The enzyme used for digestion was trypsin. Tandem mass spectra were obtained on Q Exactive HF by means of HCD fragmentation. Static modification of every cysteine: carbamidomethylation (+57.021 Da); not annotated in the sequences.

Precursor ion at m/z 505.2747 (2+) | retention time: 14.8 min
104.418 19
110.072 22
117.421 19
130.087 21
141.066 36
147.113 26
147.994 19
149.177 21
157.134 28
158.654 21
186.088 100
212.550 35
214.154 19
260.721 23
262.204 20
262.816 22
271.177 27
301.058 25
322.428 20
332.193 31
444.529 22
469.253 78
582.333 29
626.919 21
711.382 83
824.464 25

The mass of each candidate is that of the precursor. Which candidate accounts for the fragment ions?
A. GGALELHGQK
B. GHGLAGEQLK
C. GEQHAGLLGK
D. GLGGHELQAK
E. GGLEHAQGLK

Choice A (GGALELHGQK).

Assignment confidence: 0.99
Labelled peaks: y1 +K 147.113; y3 +GQ 332.193; y4 +H 469.253; y5 +L 582.333; y6 +E 711.382; y7 +L 824.464; b3 +GGA 186.088; y1-NH3 130.087; imm. H 110.072